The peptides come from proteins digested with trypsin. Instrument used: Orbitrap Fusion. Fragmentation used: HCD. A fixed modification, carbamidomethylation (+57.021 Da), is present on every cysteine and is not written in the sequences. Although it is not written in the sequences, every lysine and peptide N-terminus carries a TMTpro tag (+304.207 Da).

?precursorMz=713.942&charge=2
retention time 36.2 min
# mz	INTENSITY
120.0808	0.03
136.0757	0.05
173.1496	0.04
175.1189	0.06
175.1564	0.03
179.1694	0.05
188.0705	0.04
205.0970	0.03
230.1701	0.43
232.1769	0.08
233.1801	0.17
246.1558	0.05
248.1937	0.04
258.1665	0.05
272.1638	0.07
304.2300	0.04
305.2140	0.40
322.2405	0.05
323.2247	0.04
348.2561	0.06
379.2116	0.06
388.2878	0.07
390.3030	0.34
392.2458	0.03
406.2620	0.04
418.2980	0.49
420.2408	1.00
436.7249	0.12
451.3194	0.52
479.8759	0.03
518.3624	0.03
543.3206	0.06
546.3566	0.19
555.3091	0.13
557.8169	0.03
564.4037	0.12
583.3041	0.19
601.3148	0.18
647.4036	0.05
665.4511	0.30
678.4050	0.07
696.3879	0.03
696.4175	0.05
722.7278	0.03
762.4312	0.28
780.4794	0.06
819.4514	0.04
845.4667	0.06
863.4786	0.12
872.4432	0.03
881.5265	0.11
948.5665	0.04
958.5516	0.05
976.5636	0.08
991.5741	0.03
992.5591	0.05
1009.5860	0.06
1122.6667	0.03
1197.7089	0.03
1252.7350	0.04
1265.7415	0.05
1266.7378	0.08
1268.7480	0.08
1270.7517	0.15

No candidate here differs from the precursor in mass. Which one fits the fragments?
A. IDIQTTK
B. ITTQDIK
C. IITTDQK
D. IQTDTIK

D; IQTDTIK. Ion matches (b and y): 4 for A, 6 for B, 4 for C and 12 for D.

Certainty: firm, 99%
Identified fragments: 305.2140 [cleaved tag] | 390.3030 [a1] | 418.2980 [b1] | 451.3194 [y1] | 518.3624 [a2] | 546.3566 [b2] | 564.4037 [y2] | 647.4036 [b3] | 665.4511 [y3] | 762.4312 [b4] | 780.4794 [y4] | 845.4667 [b5-H2O] | 863.4786 [b5] | 881.5265 [y5] | 948.5665 [a6] | 958.5516 [b6-H2O] | 976.5636 [b6] | 991.5741 [y6-H2O] | 992.5591 [y6-NH3] | 1009.5860 [y6]